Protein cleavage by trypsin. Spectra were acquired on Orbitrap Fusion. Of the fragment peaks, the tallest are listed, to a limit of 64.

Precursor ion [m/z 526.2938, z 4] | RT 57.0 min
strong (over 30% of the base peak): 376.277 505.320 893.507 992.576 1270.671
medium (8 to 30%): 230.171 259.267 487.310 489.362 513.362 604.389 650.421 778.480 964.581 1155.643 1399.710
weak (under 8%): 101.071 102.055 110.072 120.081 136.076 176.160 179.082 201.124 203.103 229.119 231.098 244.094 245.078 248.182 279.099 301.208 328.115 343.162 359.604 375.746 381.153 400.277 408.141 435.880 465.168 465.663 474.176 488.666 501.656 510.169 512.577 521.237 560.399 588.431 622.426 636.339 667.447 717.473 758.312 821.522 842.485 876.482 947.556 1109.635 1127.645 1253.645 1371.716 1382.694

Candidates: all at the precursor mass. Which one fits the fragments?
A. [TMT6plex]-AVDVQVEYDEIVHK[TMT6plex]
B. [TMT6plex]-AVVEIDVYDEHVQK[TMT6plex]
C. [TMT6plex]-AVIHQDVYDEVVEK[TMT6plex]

The answer is C, [TMT6plex]-AVIHQDVYDEVVEK[TMT6plex].

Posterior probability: 0.99
What each peak is: 101.071: imm. Q | 102.055: imm. E | 110.072: imm. H | 136.076: imm. Y | 201.124: int EV-CO | 229.119: int EV | 230.171: cleaved tag | 244.094: int QD | 245.078: int DE | 279.099: int YD | 301.208: b1 | 343.162: int QDV | 376.277: y1 | 381.153: int HQD | 400.277: b2 | 408.141: int YDE | 487.310: y2-H2O | 505.320: y2 | 513.362: b3 | 604.389: y3 | 622.426: a4 | 650.421: b4 | 778.480: b5 | 876.482: b6-NH3 | 893.507: b6 | 964.581: a7 | 992.576: b7 | 1127.645: a8 | 1155.643: b8 | 1253.645: b9-NH3 | 1270.671: b9 | 1371.716: a10 | 1382.694: b10-NH3 | 1399.710: b10